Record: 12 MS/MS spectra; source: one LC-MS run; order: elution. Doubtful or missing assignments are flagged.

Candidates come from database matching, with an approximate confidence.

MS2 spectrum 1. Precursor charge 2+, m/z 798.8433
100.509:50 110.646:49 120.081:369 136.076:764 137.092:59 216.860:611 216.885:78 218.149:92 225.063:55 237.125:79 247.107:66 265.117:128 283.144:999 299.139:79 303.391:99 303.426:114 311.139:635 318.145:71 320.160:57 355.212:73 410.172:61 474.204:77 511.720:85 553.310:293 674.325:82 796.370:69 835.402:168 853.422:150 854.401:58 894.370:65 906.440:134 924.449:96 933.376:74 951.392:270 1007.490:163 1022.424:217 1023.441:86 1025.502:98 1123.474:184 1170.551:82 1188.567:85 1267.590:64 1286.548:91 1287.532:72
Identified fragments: a2 283.144, Y immonium 136.076, b2 311.139, F immonium 120.081, y5 553.310, y9 951.392, y10 1022.424, y11 1123.474, y9-H3PO4 853.422, internal-YT 265.117, y11-H3PO4 1025.502, y10-H3PO4 924.449, y2 218.149, y12 1286.548, y12-H3PO4 1188.567, y10++ 511.720, internal-YT-CO 237.125, b3 474.204, y9-H2O 933.376, y3 355.212, internal-YT-H2O 247.107, y8 894.370
Putative peptide: FYYTAGSSS(+79.97)PTHAK (prob. 70%); else FYYTAGSS(+79.97)SPTHAK (prob. 15%); else FYYTAGS(+79.97)SSPTHAK (prob. 10%)

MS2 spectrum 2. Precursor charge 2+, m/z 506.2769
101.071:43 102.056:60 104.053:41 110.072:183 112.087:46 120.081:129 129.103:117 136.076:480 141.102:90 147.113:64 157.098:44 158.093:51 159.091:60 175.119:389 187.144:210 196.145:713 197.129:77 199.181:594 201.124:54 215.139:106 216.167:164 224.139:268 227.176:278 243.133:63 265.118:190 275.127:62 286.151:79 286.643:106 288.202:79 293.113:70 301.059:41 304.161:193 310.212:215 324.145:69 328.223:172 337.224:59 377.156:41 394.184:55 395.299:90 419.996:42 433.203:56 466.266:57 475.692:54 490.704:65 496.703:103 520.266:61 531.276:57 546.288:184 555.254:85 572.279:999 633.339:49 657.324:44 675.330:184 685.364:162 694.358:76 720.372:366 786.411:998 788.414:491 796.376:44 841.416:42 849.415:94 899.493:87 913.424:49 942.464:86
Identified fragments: none
Putative peptide: unknown

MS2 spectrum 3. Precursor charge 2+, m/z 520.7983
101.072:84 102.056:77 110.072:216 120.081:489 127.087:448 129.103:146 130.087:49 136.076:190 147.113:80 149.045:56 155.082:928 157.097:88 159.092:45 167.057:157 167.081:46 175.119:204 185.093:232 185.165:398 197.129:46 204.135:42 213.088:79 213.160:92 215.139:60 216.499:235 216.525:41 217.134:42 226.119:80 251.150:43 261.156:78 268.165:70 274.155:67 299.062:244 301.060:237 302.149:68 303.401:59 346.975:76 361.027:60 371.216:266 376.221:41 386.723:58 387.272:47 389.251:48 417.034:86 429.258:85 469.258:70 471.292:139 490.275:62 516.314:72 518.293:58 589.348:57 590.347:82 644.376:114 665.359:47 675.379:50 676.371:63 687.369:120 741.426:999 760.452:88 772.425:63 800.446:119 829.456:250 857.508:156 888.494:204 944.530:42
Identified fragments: F immonium 120.081, b2 185.093, y1 175.119, a2 157.097, y4 490.275, y5 589.348, b2-H2O 167.081
Putative peptide: PSPGIVAFPR (prob. 60%)

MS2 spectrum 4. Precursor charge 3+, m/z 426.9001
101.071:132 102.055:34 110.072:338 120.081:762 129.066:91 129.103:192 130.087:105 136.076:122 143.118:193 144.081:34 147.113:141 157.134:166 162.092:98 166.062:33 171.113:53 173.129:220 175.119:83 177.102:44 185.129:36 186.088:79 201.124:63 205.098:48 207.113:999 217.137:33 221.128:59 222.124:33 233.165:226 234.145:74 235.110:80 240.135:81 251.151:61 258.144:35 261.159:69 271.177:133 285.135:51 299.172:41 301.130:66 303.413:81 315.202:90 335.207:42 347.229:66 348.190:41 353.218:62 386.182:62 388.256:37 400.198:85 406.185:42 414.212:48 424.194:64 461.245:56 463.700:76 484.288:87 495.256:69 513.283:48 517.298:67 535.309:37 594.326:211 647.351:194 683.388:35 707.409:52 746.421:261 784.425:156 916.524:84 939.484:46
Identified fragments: a2 207.113, F immonium 120.081, H immonium 110.072, y6 746.421, internal-LS-CO 173.129, y5 647.351, internal-GI-CO 143.118, y1-H2O 129.103, y1 147.113, internal-GA-CO 101.071, Y immonium 136.076, y1-NH3 130.087, internal-GA 129.066, y4 484.288, internal-VYH 400.198, y8 916.524, b2 235.110, internal-GAG 186.088, y2 234.145, y3 347.229, internal-YH 301.130, internal-LS 201.124, internal-HL 251.151, internal-GI 171.113, internal-FG 205.098, internal-IVYH 513.283, internal-YHL 414.212, internal-FG-CO 177.102, internal-GAGI 299.172
Putative peptide: SFGAGIVYHLSK (prob. 99%)

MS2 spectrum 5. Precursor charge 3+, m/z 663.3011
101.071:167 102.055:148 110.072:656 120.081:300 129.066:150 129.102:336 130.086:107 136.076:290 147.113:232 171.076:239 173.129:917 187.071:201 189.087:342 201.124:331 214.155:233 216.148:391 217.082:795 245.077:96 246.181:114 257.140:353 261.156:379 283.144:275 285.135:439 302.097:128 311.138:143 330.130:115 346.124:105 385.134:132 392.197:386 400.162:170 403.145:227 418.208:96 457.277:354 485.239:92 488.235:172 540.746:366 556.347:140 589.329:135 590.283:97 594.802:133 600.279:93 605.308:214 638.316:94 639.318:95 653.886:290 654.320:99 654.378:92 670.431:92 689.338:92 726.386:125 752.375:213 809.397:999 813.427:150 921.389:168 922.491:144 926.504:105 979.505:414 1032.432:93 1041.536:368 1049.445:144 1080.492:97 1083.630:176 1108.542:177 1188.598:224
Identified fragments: a2 173.129, H immonium 110.072, y1-H2O 129.102, b2 201.124, F immonium 120.081, Y immonium 136.076, y1 147.113, y8 921.389, Q immonium 101.071, E immonium 102.055, y9 1049.445, internal-AEE 330.130, y1-NH3 130.086, y6 689.338
Putative peptide: TVYFAEEVQCEGNSFHK (prob. 90%)

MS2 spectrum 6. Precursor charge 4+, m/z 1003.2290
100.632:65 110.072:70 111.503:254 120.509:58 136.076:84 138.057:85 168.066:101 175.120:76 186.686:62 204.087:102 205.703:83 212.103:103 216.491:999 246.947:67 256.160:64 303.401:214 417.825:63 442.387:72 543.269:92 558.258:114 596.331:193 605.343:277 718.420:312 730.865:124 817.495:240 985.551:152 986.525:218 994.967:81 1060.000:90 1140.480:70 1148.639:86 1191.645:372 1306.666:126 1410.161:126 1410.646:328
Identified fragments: y10 1191.645, y6 718.420, y5 605.343, y7 817.495, y10++ 596.331, y11 1306.666, b5 543.269, b19++ 1060.000, Y immonium 136.076, y1 175.120, H immonium 110.072
Putative peptide: HGGYKPSDEHKTDLNPDNLQGGDDLDPNYVLSSR(+0.98)VR (prob. 40%)

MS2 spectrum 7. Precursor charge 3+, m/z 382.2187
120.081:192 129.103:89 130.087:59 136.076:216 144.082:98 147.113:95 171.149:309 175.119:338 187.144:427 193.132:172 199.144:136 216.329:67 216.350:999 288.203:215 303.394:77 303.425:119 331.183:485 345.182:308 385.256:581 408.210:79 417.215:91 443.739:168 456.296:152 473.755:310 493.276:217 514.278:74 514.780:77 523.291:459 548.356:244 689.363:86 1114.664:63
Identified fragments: y3 385.256, y9++ 523.291, y1 175.119, y8++ 473.755, a2 171.149, y2 288.203, y3++ 193.132, y4 456.296, b2 199.144, y7++ 417.215, b6 689.363, y7-H2O++ 408.210, y9-NH3++ 514.780, y9-H2O++ 514.278
Putative peptide: VVLPIEAPIR and a calcium ion in place of two protons (+37.947 Da), position not fixed by the fragments (prob. 90%)

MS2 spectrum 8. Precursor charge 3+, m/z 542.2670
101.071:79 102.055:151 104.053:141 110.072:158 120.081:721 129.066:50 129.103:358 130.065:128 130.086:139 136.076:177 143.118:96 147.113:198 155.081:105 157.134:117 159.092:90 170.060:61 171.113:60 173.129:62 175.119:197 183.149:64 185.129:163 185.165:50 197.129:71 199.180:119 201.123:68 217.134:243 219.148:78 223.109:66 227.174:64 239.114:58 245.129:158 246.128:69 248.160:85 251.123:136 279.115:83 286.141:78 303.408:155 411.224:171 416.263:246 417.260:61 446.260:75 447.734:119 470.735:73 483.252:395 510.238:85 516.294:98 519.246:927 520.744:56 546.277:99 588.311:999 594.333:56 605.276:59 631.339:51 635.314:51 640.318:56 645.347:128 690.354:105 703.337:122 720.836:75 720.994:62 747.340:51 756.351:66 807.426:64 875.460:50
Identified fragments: y6 588.311, y4 416.263, y1 175.119, b2 185.129, y7 703.337, a2 157.134, internal-LDG 286.141, y14++ 720.836, y15++ 756.351, b6 635.314
Putative peptide: LAVEALSSLDGDLAGR and a calcium ion in place of two protons (+37.947 Da), position not fixed by the fragments (prob. 40%)

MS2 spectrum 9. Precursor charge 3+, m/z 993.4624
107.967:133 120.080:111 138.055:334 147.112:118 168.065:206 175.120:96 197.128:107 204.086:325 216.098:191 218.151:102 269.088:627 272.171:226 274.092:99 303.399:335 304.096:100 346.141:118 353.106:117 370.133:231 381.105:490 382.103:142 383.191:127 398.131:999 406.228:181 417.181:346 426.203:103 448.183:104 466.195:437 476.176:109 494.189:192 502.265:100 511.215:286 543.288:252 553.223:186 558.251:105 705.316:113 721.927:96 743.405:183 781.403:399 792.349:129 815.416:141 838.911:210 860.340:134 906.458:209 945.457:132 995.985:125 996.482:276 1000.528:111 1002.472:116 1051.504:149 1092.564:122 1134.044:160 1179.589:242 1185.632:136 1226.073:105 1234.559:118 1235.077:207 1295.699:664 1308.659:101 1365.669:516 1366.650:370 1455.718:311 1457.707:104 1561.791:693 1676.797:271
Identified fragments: b4 398.131, y15 1561.791, b3 269.088, y13 1365.669, b4-NH3 381.105, y15++ 781.403, b5 511.215, y19++ M+1 996.482, y16 1676.797, y5 543.288, y11 1179.589, a4 370.133, y16++ 838.911, y8 906.458, b5-NH3 494.189, internal-TN 216.098, y7 743.405, y4 406.228, y20-NH3++ 1051.504, b8 860.340, y18++ 945.457, internal-PVGE 383.191, y19++ 995.985, y10 1092.564, y1 147.112, y23++ 1234.559, F immonium 120.080, internal-PV 197.128, y23-NH3++ 1226.073, y2 218.151, y12 1308.659
Putative peptide: N(-17.03)GNELSDFQTNVDPVGESVSYSIHSTAK (prob. 35%); else NGN(-17.03)ELSDFQTNVDPVGESVSYSIHSTAK (prob. 35%)

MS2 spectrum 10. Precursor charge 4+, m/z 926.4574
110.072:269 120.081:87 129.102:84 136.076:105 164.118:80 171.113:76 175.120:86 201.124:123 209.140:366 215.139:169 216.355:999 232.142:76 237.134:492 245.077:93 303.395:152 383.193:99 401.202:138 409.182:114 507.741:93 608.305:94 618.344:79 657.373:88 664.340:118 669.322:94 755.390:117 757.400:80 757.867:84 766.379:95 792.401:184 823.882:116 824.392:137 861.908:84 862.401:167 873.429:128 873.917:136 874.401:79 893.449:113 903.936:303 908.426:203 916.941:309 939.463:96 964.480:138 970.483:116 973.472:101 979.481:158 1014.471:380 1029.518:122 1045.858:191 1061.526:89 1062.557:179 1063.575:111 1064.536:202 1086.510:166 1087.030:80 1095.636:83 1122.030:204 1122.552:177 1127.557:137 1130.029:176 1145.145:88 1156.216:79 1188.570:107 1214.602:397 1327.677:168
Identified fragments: b2 237.134, y11 1214.602, y9 1014.471, a2 209.140, b19++ 916.941, H immonium 110.072, y21++ 1122.030, b19-NH3++ 908.426, b8 792.401, b23-H2O++ 1130.029, y12 1327.677, b22-H2O++ 1086.510, y18++ 979.481, b10 964.480, y10 1127.557, b18++ 873.429, internal-VT 201.124, y12++ 664.340, y6 755.390, y18-H2O++ 970.483, b17++ 823.882, b4 409.182, b9 893.449, b24++ 1188.570, b20++ 973.472, b16++ 766.379, y9++ 507.741, internal-ED 245.077, y1 175.120, b16-NH3++ 757.867, y14++ 757.400, y34+++ 1156.216, y5 618.344, internal-LG 171.113, y2 232.142
Putative peptide: HVGDLGNVTADKD(-18.01)GVADVSIEDSVISLSGDHC(+57.02)IIGR (prob. 40%); else HVGDLGNVTAD(-18.01)KDGVADVSIEDSVISLSGDHC(+57.02)IIGR (prob. 40%)

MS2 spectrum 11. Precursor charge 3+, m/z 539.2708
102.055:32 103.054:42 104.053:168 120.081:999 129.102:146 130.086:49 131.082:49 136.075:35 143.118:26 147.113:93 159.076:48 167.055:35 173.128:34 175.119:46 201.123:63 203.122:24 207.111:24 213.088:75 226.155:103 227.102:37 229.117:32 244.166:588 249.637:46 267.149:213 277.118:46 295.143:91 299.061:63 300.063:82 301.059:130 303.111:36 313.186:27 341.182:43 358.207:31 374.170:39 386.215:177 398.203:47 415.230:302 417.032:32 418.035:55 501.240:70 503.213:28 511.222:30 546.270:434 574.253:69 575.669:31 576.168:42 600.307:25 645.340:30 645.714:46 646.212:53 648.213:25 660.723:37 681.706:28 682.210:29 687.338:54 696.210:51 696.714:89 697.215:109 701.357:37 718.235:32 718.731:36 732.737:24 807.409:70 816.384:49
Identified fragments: F immonium 120.081, y3 386.215, y4 501.240, b5 574.253, b6 687.338, y7 816.384, y1 175.119, b3 374.170, b2 227.102, y6 701.357, E immonium 102.055, b4 503.213, y5 600.307
Putative peptide: PEFEAILDTVDPNR (prob. 99%)

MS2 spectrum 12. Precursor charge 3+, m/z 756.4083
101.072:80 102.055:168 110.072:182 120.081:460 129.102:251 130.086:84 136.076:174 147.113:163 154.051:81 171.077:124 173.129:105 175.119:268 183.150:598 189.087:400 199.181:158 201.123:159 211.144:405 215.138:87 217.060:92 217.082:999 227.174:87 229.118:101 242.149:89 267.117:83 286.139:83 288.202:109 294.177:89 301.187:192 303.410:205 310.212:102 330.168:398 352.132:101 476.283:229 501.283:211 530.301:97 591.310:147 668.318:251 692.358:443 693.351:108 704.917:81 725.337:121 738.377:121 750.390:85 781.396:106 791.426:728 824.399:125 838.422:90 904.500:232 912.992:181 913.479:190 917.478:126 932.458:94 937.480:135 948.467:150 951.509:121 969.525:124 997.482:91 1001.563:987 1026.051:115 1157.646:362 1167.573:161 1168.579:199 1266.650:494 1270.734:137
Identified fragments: b2 217.082, y9 1001.563, y7 791.426, internal-PI-CO 183.150, b12 1266.650, y6 692.358, internal-PI 211.144, a2 189.087, b3 330.168, y11 1157.646, y1 175.119, y8 904.500, y4 476.283, y9++ 501.283, b11 M+1 1168.579, H immonium 110.072, y17++ 912.992, E immonium 102.055, b11 1167.573, internal-VT 201.123, internal-II-CO 199.181, y5 591.310, y12 1270.734, y18++ 969.525, y19++ 1026.051, y2 288.202, internal-VT-CO 173.129, internal-VPI 310.212, b9 997.482, internal-II 227.174, internal-IT 215.138, prec-H2O+++ 750.390
Putative peptide: SEIITNMAHLGVPIVTDSTLR (prob. 99%)

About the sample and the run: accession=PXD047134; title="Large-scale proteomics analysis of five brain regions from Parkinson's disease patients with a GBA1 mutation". Derived from Homo sapiens. Recorded for this sample: material: brain tissue; clinical group: idiopathic Parkinson's disease. Proteins were subjected to digestion with trypsin. Precursors were fragmented using HCD; instrument: Q Exactive HF.